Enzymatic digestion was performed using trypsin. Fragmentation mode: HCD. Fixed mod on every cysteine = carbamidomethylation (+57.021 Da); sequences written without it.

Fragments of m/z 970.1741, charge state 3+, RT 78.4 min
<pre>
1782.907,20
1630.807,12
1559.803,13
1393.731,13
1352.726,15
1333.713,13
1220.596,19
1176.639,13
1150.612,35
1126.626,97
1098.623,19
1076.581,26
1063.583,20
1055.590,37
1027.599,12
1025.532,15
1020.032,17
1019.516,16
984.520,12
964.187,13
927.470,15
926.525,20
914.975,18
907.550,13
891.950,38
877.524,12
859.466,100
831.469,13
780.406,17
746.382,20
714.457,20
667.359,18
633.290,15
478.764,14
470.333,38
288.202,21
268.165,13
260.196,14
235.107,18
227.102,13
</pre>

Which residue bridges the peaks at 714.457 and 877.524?
Gap of 163.067 observed, consistent with residue mass 163.063 for tyrosine (Y).

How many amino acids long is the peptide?
It contains 25 residues.

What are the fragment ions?
mz,ion
260.196,y2+
470.333,y4+
714.457,y6+
877.524,y7+
1063.583,y9+
1150.612,y10+
1393.731,y12+
1782.907,y15+
891.950,y15++
927.470,y16++
1025.532,y18++
633.290,b5+
746.382,b6+
859.466,b7+
478.764,b8++
1055.590,b9+
1126.626,b10+
1352.726,b12+
1630.807,b14+
831.469,a7+
1027.599,a9+
1098.623,a10+
227.102,int PE
268.165,int PVA

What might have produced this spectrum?
FAREEIIPVAPEYDKSGEYPFPLIK (near certain)

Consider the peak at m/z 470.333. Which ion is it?
Ion y4+ is the peak at m/z 470.333: the last 4 residues (PLIK), charge 1+.

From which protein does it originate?
Medium-chain specific acyl-CoA dehydrogenase, mitochondrial (Acadm, P45952), residues 55 to 79.

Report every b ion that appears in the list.
b5, b6, b7, b8, b9, b10, b12 and b14.